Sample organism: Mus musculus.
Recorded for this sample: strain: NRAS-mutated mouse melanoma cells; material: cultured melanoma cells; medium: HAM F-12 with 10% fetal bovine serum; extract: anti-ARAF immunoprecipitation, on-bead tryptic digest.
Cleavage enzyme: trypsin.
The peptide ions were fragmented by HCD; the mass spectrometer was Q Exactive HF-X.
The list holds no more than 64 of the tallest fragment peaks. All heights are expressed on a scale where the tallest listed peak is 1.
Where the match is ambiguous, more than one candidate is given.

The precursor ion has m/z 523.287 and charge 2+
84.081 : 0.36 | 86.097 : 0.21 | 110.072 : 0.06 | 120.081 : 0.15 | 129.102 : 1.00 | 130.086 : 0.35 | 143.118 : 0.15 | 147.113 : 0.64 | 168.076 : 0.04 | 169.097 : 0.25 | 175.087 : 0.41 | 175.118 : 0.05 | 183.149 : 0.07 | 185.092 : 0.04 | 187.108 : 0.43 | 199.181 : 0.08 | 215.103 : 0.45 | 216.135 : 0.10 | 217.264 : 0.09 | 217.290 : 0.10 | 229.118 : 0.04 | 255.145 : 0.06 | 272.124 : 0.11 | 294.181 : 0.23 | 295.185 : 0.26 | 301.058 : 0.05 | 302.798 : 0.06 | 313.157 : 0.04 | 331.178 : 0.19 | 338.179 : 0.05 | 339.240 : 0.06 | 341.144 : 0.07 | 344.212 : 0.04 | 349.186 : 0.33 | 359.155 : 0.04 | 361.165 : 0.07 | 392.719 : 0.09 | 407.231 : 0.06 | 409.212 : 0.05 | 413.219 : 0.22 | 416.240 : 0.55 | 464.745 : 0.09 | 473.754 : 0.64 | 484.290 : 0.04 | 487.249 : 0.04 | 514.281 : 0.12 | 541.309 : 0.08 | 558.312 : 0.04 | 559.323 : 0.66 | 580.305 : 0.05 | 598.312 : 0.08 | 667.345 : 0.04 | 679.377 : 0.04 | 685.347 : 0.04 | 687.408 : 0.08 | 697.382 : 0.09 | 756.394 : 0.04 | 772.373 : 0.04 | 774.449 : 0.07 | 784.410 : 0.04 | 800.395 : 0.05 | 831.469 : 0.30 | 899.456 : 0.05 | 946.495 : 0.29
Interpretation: VDGSKPIW[+15.9949]K
ID confidence: probable
Lower-ranked matches: none in contention
Modified residues: oxidation on W8
Theoretical neutral mass: 1044.5604 Da
Intensity explained: 72%
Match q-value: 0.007
Organism: Mus musculus
Matched peaks:
| m/z | ion |
|---|---|
| 129.102 | y1-H2O+ |
| 559.323 | y4+ |
| 147.113 | y1+ |
| 473.754 | y8++ |
| 416.240 | y7++ |
| 215.103 | b2+ |
| 187.108 | a2+ |
| 84.081 | imm(K-NH3) |
| 130.086 | y1-NH3+ |
| 349.186 | y2+ |
| 831.469 | y7+ |
| 946.495 | y8+ |
| 413.219 | internal PIW[+15.9949] |
| 86.097 | imm(L/I) |
| 331.178 | y2-H2O+ |
| 514.281 | p-H2O++ |
| 272.124 | b3+ |
| 216.135 | internal SK |
| 464.745 | y8-H2O++ |
| 697.382 | b7+ |
| 541.309 | y4-H2O+ |
| 341.144 | b4-H2O+ |
| 774.449 | y6+ |
| 407.231 | y7-H2O++ |
| 339.240 | internal KPI |
| 899.456 | b8+ |
| 679.377 | b7-H2O+ |
| 487.249 | b5+ |
| 344.212 | y5++ |
| 359.155 | b4+ |